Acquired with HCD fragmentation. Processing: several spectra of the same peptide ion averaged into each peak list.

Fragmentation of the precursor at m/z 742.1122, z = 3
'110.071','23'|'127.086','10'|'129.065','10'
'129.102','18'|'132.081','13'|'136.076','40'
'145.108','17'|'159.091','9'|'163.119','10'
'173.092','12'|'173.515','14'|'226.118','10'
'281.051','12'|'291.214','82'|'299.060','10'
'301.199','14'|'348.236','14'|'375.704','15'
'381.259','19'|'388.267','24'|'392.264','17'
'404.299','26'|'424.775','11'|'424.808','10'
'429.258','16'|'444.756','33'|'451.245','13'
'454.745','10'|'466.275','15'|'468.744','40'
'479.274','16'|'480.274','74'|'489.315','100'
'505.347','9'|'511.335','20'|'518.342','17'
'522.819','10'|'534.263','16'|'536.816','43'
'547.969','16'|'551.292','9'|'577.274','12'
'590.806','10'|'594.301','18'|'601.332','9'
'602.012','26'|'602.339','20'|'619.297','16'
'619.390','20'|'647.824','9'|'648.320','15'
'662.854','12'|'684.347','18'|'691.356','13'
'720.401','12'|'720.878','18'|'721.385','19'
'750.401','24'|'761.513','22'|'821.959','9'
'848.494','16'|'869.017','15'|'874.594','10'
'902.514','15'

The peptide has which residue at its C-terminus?
Lysine (K).

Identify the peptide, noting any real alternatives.
1. (itraq4)-EK(itraq4)VENALMFIK(itraq4)PTK(itraq4) | 99%

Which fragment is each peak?
291.214: y1 +K(itraq4)
392.264: y2 +T
489.315: y3 +P
761.513: y4 +K(itraq4)
381.259: y4++
874.594: y5 +I
511.335: y6++ +F
444.756: b5++
480.274: b6++ +A
536.816: b7++ +L
602.339: b8++ +M
145.108: tag ion

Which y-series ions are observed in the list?
y1, y2, y3, y4, y5 and y6.

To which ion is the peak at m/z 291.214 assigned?
You are looking at y1 at m/z 291.214, which corresponds to the last residue (K), charge 1+.

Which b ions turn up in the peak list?
b5, b6, b7 and b8.